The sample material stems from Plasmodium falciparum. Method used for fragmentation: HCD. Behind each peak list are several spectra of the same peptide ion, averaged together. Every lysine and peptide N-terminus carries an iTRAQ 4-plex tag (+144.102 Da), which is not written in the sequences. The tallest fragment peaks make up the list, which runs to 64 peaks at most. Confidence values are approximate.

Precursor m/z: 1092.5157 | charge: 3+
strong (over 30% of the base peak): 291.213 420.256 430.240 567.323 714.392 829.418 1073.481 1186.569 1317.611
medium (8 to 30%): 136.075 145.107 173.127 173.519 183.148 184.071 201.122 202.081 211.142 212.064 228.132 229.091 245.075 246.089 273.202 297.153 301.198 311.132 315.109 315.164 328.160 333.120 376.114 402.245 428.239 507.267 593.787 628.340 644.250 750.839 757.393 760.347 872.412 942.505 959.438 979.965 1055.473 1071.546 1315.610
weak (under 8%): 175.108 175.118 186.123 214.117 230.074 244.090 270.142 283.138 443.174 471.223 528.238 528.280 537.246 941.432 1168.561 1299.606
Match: GVEPTEDSNIMNSINNVMDEIDFFEK
How sure: high, 99%
Calculated monoisotopic mass: 3274.5253 Da
From protein: Merozoite surface protein 9 (MSP9, Q8I5D2)
Protein positions: 481-506
Taxon: Plasmodium falciparum
Annotated peaks: 430.240 b3, 291.213 y1, 1186.569 b10, 1073.481 b9, 714.392 y4, 1317.611 b11, 567.323 y3, 829.418 y5, 420.256 y2, 872.412 b7, 402.245 a3, 229.091 int NN, 593.787 y8 2+, 328.160 int NNV, 301.198 b2, 942.505 y6, 202.081 int SN, 184.071 int SN-H2O, 1071.546 y7, 145.107 intact tag, 228.132 int NI, 315.109 int MNS-H2O, 245.075 int ED, 628.340 b5, 979.965 y15 2+, 333.120 int MNS, 959.438 b8, 1055.473 b9-H2O, 376.114 int MDE, 273.202 a2, 201.122 int SI, 173.127 int SI-CO, 644.250 int PTEDSN, 315.164 int SNI, 297.153 int SNI-H2O, 246.089 int MN, 214.117 int NV, 1168.561 b10-H2O, 1299.606 b11-H2O, 941.432 b8-H2O, 443.174 int PTED, 186.123 int NV-CO